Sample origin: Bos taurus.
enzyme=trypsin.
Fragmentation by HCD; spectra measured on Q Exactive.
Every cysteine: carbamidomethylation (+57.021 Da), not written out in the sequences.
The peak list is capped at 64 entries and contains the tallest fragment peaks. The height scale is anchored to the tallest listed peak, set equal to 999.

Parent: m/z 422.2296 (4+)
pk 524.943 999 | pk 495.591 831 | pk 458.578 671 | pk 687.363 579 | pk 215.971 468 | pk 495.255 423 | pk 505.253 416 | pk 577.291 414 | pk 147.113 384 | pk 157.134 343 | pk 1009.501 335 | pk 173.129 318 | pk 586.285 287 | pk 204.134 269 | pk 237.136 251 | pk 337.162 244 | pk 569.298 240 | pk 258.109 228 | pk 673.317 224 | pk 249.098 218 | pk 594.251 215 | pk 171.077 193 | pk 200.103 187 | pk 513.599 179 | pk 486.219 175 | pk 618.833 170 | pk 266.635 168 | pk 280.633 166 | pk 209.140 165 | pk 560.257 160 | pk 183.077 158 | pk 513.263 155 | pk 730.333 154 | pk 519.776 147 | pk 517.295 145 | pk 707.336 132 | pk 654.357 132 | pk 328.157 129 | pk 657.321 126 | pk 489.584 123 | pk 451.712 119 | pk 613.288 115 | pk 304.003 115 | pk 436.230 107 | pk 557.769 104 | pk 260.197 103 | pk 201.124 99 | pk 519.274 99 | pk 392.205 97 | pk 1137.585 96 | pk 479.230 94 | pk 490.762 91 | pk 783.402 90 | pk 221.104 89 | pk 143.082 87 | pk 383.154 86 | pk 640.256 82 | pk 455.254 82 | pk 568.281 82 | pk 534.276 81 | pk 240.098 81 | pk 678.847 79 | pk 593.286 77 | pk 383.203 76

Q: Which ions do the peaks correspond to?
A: {"147.113": "y1 +K", "260.197": "y2 +L", "517.295": "y4 +EQ", "654.357": "y5 +H", "783.402": "y6 +E", "392.205": "y6^2", "1009.501": "y8 +PE", "505.253": "y8^2", "1137.585": "y9 +K", "569.298": "y9^2", "618.833": "y10^2 +V", "687.363": "y11^2 +H", "458.578": "y11^3", "524.943": "y13^3 +AQ", "383.203": "y6-H2O^2", "678.847": "y11-NH3^2", "157.134": "a2", "337.162": "internal-AQH", "436.230": "internal-AQHV"}

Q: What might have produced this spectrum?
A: LAQHVKPEEHEQLK
P(correct): 0.99
Other candidates: none close